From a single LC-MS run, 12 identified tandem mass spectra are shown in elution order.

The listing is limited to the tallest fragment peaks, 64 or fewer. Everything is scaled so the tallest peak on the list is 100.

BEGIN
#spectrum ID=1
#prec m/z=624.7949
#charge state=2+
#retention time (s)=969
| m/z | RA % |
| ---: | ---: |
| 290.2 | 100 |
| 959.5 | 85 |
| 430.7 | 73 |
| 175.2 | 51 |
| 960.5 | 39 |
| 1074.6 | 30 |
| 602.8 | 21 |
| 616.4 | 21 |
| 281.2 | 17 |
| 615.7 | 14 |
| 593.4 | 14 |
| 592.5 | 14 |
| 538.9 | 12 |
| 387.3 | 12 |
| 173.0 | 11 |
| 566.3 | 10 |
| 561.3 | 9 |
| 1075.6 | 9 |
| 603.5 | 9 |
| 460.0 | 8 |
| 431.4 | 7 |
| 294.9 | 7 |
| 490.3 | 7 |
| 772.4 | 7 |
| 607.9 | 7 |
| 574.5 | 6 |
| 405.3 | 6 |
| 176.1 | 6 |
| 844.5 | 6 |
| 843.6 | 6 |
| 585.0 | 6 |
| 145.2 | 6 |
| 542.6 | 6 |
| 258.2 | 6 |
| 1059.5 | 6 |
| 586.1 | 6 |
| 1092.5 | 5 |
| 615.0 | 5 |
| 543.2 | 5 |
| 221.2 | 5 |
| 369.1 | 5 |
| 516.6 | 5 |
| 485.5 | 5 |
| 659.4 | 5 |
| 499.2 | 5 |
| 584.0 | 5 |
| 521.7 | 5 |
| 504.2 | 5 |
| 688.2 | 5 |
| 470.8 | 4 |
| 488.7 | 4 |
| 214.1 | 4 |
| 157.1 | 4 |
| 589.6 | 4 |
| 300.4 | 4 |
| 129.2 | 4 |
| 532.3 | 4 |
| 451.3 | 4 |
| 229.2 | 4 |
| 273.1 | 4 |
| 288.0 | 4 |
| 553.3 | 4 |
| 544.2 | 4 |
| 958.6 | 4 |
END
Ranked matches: {"TATDALDRDDR": "very strong, 99%"}
Marked peaks:
| m/z | ion |
|---|---|
| 145.2 | a2 |
| 157.1 | y1-H2O |
| 173.0 | b2 |
| 175.2 | y1 |
| 273.1 | y2-NH3 |
| 290.2 | y2 |
| 405.3 | y3 |
| 430.7 | y7^2 |
| 538.9 | y9^2 |
| 543.2 | y4-H2O |
| 561.3 | y4 |
| 615.7 | prec-H2O^2 |
| 688.2 | b7 |
| 772.4 | y6-NH3 |
| 844.5 | b8 |
| 959.5 | b9 |
| 960.5 | b9+i |
| 1059.5 | y9-NH3 |
| 1074.6 | b10 |
| 1075.6 | b10+i |

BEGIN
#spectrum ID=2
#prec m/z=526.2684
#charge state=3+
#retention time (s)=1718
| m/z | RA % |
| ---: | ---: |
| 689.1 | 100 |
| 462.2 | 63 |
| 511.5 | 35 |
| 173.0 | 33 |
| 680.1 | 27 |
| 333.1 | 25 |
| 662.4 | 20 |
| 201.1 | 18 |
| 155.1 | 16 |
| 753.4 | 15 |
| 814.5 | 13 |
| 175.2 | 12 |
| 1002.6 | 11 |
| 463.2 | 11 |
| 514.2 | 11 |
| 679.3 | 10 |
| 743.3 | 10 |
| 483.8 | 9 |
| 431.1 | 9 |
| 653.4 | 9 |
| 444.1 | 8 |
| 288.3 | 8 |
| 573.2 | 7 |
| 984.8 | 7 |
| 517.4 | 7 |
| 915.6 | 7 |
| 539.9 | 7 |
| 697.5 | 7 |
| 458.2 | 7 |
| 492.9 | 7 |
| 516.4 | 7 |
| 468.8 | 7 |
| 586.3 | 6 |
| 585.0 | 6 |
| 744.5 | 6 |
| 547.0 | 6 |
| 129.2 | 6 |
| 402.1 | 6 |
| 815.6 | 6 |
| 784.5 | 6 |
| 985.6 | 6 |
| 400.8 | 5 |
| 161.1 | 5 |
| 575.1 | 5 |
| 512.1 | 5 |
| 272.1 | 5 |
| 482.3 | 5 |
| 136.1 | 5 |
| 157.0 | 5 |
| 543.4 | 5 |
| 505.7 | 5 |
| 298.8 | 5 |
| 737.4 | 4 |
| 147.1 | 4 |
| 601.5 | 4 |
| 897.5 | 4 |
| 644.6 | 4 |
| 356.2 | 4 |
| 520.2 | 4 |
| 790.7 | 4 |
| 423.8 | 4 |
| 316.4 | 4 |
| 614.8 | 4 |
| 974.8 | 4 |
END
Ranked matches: {"AEALRSDATSIEASR": "very strong, 99%"}
Marked peaks:
| m/z | ion |
|---|---|
| 173.0 | a2 |
| 175.2 | y1 |
| 201.1 | b2 |
| 272.1 | b3 |
| 333.1 | y3 |
| 462.2 | y4 |
| 463.2 | y4+i |
| 653.4 | y12^2 |
| 662.4 | y6 |
| 680.1 | y13-H2O^2 |
| 689.1 | y13^2 |
| 743.3 | b7 |
| 744.5 | b7+i |
| 753.4 | y14^2 |
| 814.5 | b8 |
| 815.6 | b8+i |
| 897.5 | b9-H2O |
| 915.6 | b9 |
| 1002.6 | b10 |

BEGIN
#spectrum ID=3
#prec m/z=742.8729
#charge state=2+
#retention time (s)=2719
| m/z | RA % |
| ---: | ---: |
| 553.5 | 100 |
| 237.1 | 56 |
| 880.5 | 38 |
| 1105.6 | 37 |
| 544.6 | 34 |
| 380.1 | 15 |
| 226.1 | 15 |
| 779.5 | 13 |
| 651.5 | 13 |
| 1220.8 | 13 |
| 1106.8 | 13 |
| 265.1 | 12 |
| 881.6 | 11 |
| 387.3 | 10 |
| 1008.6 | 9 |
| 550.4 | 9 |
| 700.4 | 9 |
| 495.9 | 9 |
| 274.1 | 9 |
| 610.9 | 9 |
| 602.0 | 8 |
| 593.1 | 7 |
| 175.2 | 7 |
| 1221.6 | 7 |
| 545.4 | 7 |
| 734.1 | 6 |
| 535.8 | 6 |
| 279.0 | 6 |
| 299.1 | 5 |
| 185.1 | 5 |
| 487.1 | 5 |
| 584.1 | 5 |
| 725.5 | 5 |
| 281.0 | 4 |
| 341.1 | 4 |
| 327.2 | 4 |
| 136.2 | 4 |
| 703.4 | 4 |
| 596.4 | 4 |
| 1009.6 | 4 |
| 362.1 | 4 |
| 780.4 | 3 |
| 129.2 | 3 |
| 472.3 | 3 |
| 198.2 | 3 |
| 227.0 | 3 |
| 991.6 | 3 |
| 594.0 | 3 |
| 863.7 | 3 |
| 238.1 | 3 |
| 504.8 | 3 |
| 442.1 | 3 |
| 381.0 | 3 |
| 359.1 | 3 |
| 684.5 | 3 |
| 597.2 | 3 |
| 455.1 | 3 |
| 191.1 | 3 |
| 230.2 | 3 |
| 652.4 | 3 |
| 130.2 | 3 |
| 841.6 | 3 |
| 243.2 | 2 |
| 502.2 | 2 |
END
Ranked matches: {"TYDPQTQTYIVR": "very strong, 99%"}
Marked peaks:
| m/z | ion |
|---|---|
| 136.2 | imm. Y |
| 175.2 | y1 |
| 237.1 | a2 |
| 265.1 | b2 |
| 274.1 | y2 |
| 362.1 | b3-H2O |
| 380.1 | b3 |
| 381.0 | b3+i |
| 387.3 | y3 |
| 495.9 | y8-H2O^2 |
| 504.8 | y8^2 |
| 544.6 | y9-H2O^2 |
| 550.4 | y4 |
| 553.5 | y9^2 |
| 602.0 | y10-H2O^2 |
| 610.9 | y10^2 |
| 651.5 | y5 |
| 652.4 | y5+i |
| 734.1 | prec-H2O^2 |
| 779.5 | y6 |
| 780.4 | y6+i |
| 880.5 | y7 |
| 881.6 | y7+i |
| 991.6 | y8-NH3 |
| 1008.6 | y8 |
| 1009.6 | y8+i |
| 1105.6 | y9 |
| 1106.8 | y9+i |
| 1220.8 | y10 |
| 1221.6 | y10+i |

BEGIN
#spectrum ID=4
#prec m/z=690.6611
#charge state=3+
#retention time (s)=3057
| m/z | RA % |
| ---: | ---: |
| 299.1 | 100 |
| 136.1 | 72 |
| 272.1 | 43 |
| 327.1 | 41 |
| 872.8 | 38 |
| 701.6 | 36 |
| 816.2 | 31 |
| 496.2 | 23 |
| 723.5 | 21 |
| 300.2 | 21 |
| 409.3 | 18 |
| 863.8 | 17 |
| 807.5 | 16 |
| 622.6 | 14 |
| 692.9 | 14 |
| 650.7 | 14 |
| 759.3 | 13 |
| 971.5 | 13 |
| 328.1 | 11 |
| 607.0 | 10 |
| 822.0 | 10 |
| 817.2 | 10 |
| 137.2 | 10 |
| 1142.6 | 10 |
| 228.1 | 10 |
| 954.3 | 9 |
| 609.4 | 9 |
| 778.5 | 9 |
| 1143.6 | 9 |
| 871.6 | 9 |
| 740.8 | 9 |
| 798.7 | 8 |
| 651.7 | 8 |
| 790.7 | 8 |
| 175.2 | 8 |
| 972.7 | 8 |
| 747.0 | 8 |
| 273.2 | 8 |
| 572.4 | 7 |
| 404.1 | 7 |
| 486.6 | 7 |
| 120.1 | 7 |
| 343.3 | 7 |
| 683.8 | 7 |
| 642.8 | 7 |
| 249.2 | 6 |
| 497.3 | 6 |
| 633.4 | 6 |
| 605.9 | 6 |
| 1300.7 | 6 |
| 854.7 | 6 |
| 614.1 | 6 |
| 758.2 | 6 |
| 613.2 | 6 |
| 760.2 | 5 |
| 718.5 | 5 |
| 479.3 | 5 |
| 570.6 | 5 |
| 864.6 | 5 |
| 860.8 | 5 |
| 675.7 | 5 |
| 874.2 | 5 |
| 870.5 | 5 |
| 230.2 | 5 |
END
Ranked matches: {"YYINDTGTGNTFNLSHPR": "very strong, 99%"}
Marked peaks:
| m/z | ion |
|---|---|
| 120.1 | imm. F |
| 136.1 | imm. Y |
| 175.2 | y1 |
| 272.1 | y2 |
| 299.1 | a2 |
| 327.1 | b2 |
| 409.3 | y3 |
| 479.3 | y4-NH3 |
| 496.2 | y4 |
| 497.3 | y4+i |
| 609.4 | y5 |
| 622.6 | y11^2 |
| 650.7 | y12^2 |
| 701.6 | y13^2 |
| 723.5 | y6 |
| 759.3 | y14^2 |
| 816.2 | y15^2 |
| 870.5 | y7 |
| 872.8 | y16^2 |
| 954.3 | y17^2 |
| 971.5 | y8 |
| 972.7 | y8+i |
| 1142.6 | y10 |
| 1143.6 | y10+i |
| 1300.7 | y12 |

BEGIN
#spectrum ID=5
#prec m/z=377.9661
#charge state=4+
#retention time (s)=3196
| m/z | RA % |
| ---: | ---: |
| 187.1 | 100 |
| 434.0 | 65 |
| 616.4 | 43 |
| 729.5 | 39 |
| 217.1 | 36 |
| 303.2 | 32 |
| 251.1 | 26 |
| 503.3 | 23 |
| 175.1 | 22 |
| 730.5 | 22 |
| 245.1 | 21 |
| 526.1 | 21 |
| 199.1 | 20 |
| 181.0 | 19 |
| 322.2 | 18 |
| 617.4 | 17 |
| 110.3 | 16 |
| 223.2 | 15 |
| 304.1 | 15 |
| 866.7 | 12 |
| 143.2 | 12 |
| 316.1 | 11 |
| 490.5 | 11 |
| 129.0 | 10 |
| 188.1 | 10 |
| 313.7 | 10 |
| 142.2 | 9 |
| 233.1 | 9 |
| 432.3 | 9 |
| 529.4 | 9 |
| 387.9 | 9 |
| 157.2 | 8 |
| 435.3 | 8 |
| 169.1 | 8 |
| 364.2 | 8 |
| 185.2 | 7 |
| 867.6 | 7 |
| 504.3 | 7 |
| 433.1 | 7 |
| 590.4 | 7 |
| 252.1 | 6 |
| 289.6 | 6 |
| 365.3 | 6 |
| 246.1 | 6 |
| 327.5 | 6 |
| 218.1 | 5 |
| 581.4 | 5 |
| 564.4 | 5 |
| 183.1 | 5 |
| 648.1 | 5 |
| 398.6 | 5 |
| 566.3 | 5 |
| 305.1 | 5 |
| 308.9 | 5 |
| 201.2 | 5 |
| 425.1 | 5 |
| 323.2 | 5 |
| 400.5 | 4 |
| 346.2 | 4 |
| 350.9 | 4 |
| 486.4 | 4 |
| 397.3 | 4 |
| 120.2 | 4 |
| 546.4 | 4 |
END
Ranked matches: {"TIDEAIHLLAEKR": "very strong, 98%"}
Marked peaks:
| m/z | ion |
|---|---|
| 157.2 | y1-H2O |
| 175.1 | y1 |
| 187.1 | a2 |
| 217.1 | y3^2 |
| 303.2 | y2 |
| 308.9 | y5^2 |
| 322.2 | b6^2 |
| 432.3 | y3 |
| 434.0 | y7^2 |
| 486.4 | y4-NH3 |
| 490.5 | y8^2 |
| 503.3 | y4 |
| 504.3 | y4+i |
| 526.1 | y9^2 |
| 581.4 | y10-H2O^2 |
| 590.4 | y10^2 |
| 616.4 | y5 |
| 617.4 | y5+i |
| 648.1 | y11^2 |
| 729.5 | y6 |
| 730.5 | y6+i |
| 866.7 | y7 |
| 867.6 | y7+i |

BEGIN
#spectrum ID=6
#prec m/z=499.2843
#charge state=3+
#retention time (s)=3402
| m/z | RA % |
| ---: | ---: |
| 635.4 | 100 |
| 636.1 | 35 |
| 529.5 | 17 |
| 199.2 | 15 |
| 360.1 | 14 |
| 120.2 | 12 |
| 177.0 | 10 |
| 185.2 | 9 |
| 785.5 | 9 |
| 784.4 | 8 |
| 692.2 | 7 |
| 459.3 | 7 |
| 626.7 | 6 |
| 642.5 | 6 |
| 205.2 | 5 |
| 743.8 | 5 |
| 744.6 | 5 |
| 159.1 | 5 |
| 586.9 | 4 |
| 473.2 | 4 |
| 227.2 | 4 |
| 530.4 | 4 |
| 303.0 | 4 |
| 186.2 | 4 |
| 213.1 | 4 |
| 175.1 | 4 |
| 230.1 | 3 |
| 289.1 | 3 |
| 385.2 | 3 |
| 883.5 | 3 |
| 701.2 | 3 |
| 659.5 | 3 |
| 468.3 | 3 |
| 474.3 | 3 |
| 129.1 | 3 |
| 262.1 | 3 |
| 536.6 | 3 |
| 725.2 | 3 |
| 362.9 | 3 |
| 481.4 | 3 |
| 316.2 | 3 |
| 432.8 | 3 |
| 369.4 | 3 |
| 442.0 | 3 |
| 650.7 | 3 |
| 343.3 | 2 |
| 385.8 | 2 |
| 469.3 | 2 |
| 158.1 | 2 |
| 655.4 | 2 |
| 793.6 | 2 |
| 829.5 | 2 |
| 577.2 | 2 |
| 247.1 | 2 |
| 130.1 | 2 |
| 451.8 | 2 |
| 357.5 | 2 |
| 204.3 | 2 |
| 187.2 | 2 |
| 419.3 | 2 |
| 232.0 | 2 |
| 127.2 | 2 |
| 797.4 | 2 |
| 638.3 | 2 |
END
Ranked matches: {"ILPDREIWIAGGR": "very strong, 99%"}
Marked peaks:
| m/z | ion |
|---|---|
| 159.1 | imm. W |
| 175.1 | y1 |
| 199.2 | a2 |
| 227.2 | b2 |
| 232.0 | y2 |
| 289.1 | y3 |
| 360.1 | y4 |
| 473.2 | y5 |
| 529.5 | y9^2 |
| 586.9 | y10^2 |
| 635.4 | y11^2 |

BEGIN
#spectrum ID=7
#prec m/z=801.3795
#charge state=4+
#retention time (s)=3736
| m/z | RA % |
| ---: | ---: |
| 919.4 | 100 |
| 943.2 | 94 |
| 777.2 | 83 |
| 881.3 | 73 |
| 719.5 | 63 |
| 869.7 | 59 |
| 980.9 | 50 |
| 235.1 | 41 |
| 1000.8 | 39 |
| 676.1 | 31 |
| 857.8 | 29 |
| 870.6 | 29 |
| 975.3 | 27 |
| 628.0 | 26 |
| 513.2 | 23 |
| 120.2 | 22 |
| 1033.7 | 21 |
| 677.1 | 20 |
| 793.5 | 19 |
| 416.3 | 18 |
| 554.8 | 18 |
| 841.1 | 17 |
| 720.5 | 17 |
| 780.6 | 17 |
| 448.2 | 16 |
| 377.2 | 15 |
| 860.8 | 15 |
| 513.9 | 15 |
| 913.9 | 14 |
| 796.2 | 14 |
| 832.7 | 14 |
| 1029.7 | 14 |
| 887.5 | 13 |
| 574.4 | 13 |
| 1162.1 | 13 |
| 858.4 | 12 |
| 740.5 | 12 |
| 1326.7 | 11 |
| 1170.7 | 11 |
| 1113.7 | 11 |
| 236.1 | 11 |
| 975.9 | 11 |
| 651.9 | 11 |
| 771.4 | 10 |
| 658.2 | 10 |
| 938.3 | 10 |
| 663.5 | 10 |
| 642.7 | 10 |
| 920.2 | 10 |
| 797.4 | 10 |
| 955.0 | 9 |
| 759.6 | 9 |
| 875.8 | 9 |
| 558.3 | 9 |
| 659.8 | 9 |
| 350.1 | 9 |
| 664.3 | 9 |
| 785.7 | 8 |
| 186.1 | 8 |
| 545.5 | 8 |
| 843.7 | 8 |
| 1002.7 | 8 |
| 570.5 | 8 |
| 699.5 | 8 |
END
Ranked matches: {"DFNANADRNGQDFGQDSPLDVARPADLQR": "very strong, 99%"}
Marked peaks:
| m/z | ion |
|---|---|
| 120.2 | imm. F |
| 235.1 | a2 |
| 377.2 | b3 |
| 416.3 | y3 |
| 448.2 | b4 |
| 513.2 | y4-H2O or y9^2 |
| 659.8 | b12^2 |
| 676.1 | y12^2 |
| 699.5 | y6 |
| 719.5 | y13^2 |
| 777.2 | y14^2 |
| 841.1 | y15^2 |
| 857.8 | y23^3 |
| 869.7 | y16^2 |
| 881.3 | y24^3 |
| 919.4 | y25^3 |
| 943.2 | y17^2 |
| 980.9 | y27^3 |
| 1000.8 | y18^2 |

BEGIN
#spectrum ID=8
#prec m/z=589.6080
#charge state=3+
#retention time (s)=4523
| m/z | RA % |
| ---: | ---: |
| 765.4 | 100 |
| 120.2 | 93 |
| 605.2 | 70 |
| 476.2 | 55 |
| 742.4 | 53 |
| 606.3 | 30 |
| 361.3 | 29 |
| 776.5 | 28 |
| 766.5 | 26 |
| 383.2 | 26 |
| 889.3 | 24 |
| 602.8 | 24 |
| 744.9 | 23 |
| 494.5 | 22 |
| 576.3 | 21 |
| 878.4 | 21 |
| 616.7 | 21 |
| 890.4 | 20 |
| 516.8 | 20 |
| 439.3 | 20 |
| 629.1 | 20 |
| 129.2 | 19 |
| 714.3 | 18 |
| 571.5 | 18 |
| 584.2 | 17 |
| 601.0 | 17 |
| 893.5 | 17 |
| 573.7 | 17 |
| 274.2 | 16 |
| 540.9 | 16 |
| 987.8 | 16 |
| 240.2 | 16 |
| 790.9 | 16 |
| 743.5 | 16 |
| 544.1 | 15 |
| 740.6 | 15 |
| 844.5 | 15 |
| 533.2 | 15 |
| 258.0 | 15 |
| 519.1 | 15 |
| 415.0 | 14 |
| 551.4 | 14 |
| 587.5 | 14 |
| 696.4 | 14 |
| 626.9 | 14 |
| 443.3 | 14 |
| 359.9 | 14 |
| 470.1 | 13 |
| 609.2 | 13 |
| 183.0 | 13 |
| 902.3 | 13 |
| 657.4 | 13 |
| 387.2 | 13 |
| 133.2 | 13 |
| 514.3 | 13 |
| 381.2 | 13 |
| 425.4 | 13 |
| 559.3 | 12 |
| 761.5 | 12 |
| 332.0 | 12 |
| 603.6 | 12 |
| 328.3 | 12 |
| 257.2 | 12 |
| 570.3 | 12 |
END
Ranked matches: {"IPVMDGEFLC[Carbamidomethyl]EDSVR": "very strong, 99%"}
Marked peaks:
| m/z | ion |
|---|---|
| 120.2 | imm. F |
| 257.2 | y2-NH3 |
| 274.2 | y2 |
| 361.3 | y3 |
| 476.2 | y4 |
| 605.2 | y5 |
| 742.4 | b7 |
| 743.5 | b7+i |
| 765.4 | y6 |
| 766.5 | y6+i |
| 878.4 | y7 |
| 889.3 | b8 |

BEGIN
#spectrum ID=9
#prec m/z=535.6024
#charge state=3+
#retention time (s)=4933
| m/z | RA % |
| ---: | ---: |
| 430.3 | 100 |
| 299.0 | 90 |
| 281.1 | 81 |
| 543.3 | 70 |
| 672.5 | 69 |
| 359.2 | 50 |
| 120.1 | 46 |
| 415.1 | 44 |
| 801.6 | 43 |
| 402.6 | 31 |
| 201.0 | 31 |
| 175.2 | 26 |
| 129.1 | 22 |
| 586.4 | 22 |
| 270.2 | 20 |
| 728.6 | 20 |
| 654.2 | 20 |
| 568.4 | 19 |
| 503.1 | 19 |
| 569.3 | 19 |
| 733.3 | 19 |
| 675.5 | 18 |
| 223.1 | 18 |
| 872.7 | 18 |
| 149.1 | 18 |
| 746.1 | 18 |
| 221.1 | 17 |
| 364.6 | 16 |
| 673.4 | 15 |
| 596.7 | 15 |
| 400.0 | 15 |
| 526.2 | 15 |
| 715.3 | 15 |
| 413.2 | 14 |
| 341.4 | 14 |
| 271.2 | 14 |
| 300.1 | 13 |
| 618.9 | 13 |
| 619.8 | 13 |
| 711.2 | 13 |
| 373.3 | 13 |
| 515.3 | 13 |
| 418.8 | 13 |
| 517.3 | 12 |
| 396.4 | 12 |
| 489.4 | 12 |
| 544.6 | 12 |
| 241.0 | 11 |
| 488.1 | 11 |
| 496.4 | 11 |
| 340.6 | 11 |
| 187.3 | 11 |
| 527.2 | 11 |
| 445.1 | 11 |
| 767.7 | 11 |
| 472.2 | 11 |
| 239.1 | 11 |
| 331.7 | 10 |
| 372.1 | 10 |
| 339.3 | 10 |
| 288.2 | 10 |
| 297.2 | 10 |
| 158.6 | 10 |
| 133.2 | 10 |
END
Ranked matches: {"QAAEDAFAEEIAALR": "very strong, 99%"}
Marked peaks:
| m/z | ion |
|---|---|
| 120.1 | imm. F |
| 175.2 | y1 |
| 270.2 | y2-H2O |
| 288.2 | y2 |
| 359.2 | y3 |
| 402.6 | b8^2 |
| 430.3 | y4 |
| 515.3 | b5 |
| 543.3 | y5 |
| 568.4 | b6-H2O |
| 586.4 | b6 |
| 672.5 | y6 |
| 673.4 | y6+i |
| 733.3 | b7 |
| 801.6 | y7 |
| 872.7 | y8 |

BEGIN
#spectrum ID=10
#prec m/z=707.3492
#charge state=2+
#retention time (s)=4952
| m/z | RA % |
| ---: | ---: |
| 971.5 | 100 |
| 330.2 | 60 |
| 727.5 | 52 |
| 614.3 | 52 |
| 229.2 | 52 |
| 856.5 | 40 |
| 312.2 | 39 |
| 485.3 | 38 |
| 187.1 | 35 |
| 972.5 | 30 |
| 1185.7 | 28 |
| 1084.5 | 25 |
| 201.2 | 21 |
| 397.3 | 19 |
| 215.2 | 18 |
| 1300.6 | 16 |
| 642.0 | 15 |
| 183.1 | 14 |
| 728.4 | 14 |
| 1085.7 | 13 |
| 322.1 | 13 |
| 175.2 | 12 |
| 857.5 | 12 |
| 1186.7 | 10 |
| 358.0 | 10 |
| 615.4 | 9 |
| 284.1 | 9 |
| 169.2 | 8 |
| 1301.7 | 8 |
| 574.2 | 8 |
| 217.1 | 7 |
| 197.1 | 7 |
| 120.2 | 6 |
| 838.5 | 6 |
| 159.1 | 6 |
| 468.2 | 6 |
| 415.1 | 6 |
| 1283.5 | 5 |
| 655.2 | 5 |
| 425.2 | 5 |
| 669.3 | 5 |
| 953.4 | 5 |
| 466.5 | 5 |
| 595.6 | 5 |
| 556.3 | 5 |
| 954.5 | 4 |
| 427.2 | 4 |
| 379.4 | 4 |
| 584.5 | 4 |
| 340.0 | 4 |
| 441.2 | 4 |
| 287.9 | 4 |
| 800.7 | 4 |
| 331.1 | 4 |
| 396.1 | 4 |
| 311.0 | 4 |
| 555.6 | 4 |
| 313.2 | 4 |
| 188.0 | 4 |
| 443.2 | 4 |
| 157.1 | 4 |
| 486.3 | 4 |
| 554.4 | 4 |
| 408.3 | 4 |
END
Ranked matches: {"IDTLDELEYFR": "very strong, 99%"}
Marked peaks:
| m/z | ion |
|---|---|
| 120.2 | imm. F |
| 157.1 | y1-H2O |
| 175.2 | y1 |
| 201.2 | a2 |
| 229.2 | b2 |
| 312.2 | b3-H2O |
| 322.1 | y2 |
| 330.2 | b3 |
| 425.2 | b4-H2O |
| 443.2 | b4 |
| 468.2 | y3-NH3 |
| 485.3 | y3 |
| 614.3 | y4 |
| 615.4 | y4+i |
| 642.0 | y10-H2O^2 |
| 669.3 | b6-H2O |
| 727.5 | y5 |
| 728.4 | y5+i |
| 838.5 | y6-H2O |
| 856.5 | y6 |
| 857.5 | y6+i |
| 953.4 | y7-H2O |
| 971.5 | y7 |
| 972.5 | y7+i |
| 1084.5 | y8 |
| 1085.7 | y8+i |
| 1185.7 | y9 |
| 1186.7 | y9+i |
| 1283.5 | y10-NH3 |
| 1300.6 | y10 |
| 1301.7 | y10+i |

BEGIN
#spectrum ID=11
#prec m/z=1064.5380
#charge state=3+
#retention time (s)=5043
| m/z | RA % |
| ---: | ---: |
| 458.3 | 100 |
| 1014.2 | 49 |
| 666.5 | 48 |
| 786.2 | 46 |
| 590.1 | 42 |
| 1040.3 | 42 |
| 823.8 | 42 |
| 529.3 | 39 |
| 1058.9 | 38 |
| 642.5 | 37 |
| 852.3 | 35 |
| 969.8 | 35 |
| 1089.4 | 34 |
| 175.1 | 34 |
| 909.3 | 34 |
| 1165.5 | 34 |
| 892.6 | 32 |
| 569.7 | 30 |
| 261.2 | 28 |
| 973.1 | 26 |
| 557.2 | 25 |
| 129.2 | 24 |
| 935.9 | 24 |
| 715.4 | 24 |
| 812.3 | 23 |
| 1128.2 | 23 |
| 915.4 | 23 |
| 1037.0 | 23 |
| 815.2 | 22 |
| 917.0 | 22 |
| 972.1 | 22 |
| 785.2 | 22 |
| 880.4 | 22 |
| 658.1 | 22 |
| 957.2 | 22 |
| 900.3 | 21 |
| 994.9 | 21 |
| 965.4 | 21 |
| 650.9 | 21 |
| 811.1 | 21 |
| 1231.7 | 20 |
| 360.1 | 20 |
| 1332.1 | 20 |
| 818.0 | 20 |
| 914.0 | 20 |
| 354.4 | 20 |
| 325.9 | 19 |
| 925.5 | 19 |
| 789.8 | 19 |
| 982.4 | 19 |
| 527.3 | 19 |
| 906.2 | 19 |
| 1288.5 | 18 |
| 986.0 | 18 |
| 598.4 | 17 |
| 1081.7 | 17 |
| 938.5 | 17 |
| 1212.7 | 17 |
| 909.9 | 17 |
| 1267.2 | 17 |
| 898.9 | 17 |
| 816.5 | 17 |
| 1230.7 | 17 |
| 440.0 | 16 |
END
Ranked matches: {"RGVNIASQYLQTEGELGYVVVEADAAPADR": "strong, 90%"}
Marked peaks:
| m/z | ion |
|---|---|
| 129.2 | a1 |
| 175.1 | y1 |
| 458.3 | y4 |
| 529.3 | y5 |
| 666.5 | b12^2 |
| 715.4 | y7 |
| 786.2 | y8 |
| 823.8 | b15^2 |
| 880.4 | b16^2 |
| 909.3 | b17^2 |
| 915.4 | y9 |
| 1014.2 | y10 |
| 1040.3 | b19^2 |
| 1058.9 | prec-H2O^3 |
| 1089.4 | b20^2 |
| 1212.7 | y12 |
| 1230.7 | b11 |
| 1332.1 | b25^2 |

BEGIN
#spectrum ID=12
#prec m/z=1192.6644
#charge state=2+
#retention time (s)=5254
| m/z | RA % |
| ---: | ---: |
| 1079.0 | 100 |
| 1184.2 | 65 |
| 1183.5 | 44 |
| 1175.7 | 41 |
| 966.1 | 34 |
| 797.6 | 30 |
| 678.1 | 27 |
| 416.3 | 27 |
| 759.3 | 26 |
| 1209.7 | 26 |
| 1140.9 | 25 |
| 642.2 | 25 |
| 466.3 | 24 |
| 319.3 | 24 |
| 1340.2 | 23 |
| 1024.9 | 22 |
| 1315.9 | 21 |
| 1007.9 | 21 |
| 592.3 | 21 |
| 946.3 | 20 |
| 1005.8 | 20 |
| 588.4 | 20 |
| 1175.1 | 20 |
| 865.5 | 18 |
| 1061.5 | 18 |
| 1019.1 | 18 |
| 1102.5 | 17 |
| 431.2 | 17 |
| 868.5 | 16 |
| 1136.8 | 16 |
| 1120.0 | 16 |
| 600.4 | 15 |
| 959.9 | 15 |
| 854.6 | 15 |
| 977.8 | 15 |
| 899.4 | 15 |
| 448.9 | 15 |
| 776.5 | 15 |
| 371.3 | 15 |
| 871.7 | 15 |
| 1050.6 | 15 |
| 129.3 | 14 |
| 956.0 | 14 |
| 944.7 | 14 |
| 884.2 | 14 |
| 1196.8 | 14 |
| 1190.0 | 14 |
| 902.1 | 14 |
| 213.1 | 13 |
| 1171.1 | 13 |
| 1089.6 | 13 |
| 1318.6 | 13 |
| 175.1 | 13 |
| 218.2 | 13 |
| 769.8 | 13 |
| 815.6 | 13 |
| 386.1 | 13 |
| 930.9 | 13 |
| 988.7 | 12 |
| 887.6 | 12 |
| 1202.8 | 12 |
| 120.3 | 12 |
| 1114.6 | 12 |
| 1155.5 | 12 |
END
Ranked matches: {"LDGTAIRVPTPNVSAVDLVFTAK": "strong, 90%"}
Marked peaks:
| m/z | ion |
|---|---|
| 120.3 | imm. F |
| 218.2 | y2 |
| 319.3 | y3 |
| 466.3 | y4 |
| 776.5 | y7-NH3 |
| 1050.6 | y10 |
| 1079.0 | y21^2 |
| 1183.5 | prec-H2O^2 |

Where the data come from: The sample material stems from Methylorubrum extorquens PA1. Experimental condition: strain: PA1; material: bacterial cells. Protease: trypsin. MS/MS on Orbitrap Fusion, fragmentation by HCD. Low-resolution MS/MS; allow 0.5 m/z on fragment masses.